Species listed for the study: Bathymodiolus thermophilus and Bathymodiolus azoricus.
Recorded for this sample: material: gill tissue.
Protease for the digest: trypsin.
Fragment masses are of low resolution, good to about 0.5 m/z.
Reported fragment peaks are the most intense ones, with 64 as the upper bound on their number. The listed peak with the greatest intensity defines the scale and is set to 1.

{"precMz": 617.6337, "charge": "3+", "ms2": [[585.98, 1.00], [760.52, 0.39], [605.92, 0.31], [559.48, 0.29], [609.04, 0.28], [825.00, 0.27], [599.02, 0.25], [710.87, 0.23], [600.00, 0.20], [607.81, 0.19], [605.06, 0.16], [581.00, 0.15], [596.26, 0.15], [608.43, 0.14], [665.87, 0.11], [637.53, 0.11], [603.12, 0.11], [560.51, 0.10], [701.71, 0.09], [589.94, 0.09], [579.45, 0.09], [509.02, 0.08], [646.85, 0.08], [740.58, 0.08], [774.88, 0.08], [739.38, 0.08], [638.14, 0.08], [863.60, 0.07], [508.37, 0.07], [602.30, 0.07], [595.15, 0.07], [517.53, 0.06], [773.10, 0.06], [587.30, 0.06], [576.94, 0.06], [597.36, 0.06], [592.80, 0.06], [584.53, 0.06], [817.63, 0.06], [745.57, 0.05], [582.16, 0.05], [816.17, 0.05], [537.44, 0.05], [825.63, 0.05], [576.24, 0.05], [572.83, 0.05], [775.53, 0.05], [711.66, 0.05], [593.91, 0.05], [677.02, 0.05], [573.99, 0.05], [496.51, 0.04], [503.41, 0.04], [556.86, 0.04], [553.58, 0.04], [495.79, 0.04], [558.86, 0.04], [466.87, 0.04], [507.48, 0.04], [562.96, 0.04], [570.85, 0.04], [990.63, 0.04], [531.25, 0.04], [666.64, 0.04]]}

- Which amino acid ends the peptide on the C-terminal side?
  K, lysine.

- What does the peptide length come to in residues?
  16 amino acid residues.

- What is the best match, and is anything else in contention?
  DSEVM(+15.99)LSTHYLPSEVK (confidence 0.99)

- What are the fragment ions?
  [(509.02, "b9²⁺"), (559.48, "y5"), (560.51, "y5 13C"), (579.45, "y15³⁺"), (581.00, "y10²⁺"), (637.53, "y11²⁺"), (646.85, "b11²⁺"), (710.87, "y12²⁺"), (760.52, "y13²⁺"), (825.00, "y14²⁺")]

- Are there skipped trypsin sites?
  No site was missed.

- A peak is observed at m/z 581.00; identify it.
  The annotation at m/z 581.00 is y10²⁺, which stands for the last 10 residues (STHYLPSEVK), charge 2+.

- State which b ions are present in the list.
  b9 and b11.